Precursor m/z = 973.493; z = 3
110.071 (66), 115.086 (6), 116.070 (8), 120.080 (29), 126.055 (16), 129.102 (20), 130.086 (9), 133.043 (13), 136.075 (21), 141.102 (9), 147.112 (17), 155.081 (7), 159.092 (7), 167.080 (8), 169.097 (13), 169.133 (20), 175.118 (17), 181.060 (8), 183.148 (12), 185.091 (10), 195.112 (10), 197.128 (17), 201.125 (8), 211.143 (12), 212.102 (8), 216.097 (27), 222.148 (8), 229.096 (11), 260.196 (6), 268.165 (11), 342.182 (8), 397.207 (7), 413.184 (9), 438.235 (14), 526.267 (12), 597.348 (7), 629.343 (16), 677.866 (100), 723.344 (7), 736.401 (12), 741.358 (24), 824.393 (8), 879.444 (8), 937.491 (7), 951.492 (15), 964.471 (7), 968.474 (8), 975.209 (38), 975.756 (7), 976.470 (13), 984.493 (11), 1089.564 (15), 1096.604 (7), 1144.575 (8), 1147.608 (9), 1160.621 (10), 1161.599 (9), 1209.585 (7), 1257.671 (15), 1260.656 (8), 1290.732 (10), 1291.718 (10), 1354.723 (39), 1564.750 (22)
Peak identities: 129.102 [y1-H2O], 130.086 [y1-NH3], 133.043 [imm(C(cam))], 147.112 [y1], 216.097 [b2], 260.196 [y2], 268.165 [internal PVA], 342.182 [internal PML], 397.207 [internal PVAE], 413.184 [internal PSPM], 526.267 [internal PSPML], 629.343 [y11(2+)], 677.866 [y12(2+)], 723.344 [b7-H2O], 741.358 [b7], 879.444 [y7], 951.492 [b9], 984.493 [y18(2+)], 1089.564 [y20(2+)], 1147.608 [b11], 1160.621 [y10], 1257.671 [y11], 1290.732 [y12-CH4SO], 1354.723 [y12], 1564.750 [b15]
Ranking:
#1 SQPSPMLPLPVAEGC(+57.02)PPPALTEEM(+15.99)LLK - probable, 90%
Mods: carbamidomethylation on C15 and oxidation on M24 | Calculated mass: 2917.4639 Da | Explained intensity: 47% | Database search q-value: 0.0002 | From protein: INO80 complex subunit B (INO80B, Q9C086) | Taxon: Homo sapiens

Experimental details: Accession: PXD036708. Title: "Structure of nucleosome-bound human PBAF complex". Sample from Homo sapiens. Sample conditions: strain: Expi293F; material: purified recombinant PBAF complex bound to acetylated nucleosome; treatment: DSS cross-linking with ADP-BeF3. The digestion used trypsin. Fragmentation: HCD; instrument: Q Exactive.